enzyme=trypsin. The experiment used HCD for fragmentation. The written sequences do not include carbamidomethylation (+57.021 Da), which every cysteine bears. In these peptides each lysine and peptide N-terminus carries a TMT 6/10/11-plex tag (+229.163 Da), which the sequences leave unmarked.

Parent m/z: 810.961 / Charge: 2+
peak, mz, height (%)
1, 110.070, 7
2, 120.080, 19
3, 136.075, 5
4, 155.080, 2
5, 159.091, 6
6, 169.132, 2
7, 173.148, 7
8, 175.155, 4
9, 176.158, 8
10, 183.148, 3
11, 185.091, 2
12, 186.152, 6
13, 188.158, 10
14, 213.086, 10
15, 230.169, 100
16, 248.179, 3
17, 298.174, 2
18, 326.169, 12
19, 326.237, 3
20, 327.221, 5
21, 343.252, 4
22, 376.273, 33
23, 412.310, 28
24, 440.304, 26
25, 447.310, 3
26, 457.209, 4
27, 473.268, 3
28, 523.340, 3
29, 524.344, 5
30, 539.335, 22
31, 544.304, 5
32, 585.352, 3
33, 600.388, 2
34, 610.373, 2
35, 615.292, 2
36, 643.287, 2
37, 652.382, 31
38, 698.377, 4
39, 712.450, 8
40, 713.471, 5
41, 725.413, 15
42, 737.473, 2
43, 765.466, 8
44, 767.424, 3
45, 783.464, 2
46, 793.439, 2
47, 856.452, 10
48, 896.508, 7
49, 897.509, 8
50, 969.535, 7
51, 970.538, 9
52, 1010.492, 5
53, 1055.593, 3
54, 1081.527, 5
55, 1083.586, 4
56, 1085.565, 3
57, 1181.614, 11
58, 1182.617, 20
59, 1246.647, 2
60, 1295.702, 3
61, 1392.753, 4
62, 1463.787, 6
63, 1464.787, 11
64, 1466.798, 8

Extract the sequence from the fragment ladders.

Precursor record: m/z 810.961 | charge 2+ | neutral mass 1619.907 Da.

y series | from C-terminus | start H2O + H+ (19.018):
y1 376.273: +357.255 = K(+229.16)
y2 539.335: +163.062 = Y
y3 725.413: +186.078 = W
y4 856.452: +131.039 = M
y5 969.535: +113.083 = L/I
y7 1181.614: +212.079 = possibly D + P
What is left from the last y ion to MH+: 439.30 = possibly L/I + P, after taking off the terminal +229.16

b series (read from the N-terminus; start 1.007, a proton):
b1 327.221: +326.214 = P with the terminal +229.16
b2 440.304: +113.083 = L/I
b4 652.382: +212.078 = possibly D + P
b5 765.466: +113.084 = L/I
b6 896.508: +131.042 = M
Gap from the last b ion to MH+ - H2O: 706.40 = a gap (residues unknown)

Reading, N- to C-terminus: PL<212.078>LMWYK (unresolved stretches are given as masses). L = Leu or Ile.

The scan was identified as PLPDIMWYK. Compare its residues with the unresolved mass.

The gap of 212.078 is PD, calculated 212.080.
Total: 1619.915 Da calculated, 1619.907 Da from the precursor.

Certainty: 0.99
Annotation:
  136.08 imm. Y
  159.09 imm. W
  230.17 whole tag
  326.17 LPD internal
  327.22 b1
  376.27 y1
  412.31 a2
  440.30 b2
  457.21 PDIM internal
  539.34 y2
  643.29 PDIMW internal
  652.38 b4
  725.41 y3
  737.47 a5
  765.47 b5
  856.45 y4
  896.51 b6
  969.54 y5
  1181.61 y7